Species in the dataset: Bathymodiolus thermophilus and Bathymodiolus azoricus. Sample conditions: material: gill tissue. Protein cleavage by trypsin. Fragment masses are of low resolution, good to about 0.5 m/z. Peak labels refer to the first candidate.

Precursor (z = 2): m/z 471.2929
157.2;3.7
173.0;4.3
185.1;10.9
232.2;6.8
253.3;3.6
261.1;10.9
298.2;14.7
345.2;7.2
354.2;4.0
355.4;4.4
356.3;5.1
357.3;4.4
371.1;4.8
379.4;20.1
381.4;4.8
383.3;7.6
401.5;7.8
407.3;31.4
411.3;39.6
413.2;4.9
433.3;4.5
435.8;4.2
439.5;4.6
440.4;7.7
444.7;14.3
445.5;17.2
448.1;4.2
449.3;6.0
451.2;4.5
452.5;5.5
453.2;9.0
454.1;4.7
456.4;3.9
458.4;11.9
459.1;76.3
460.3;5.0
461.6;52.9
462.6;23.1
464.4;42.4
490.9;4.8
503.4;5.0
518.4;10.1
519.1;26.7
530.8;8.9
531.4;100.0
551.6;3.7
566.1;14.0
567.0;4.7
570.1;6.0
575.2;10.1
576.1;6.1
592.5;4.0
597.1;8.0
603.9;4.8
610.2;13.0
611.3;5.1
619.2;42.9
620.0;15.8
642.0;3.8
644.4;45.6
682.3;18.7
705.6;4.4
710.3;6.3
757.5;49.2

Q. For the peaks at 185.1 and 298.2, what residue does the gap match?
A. A residue mass of 113.1, that of leucine or isoleucine (L/I), matches the observed gap of 113.1.

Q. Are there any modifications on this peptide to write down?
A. No modifications to list.

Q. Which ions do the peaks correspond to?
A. [(185.1, "b2"), (232.2, "y2"), (298.2, "b3"), (345.2, "y3"), (379.4, "y7 2+"), (383.3, "a4"), (411.3, "b4"), (440.4, "a5"), (531.4, "y5"), (644.4, "y6"), (757.5, "y7")]

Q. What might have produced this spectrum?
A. AIILGEIGR (confidence 98%)

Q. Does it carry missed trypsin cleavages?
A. No site was missed.

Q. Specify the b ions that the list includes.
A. b2, b3 and b4.

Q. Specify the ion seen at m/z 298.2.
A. You are looking at b3 at m/z 298.2, which corresponds to the first 3 residues (AII), charge 1+.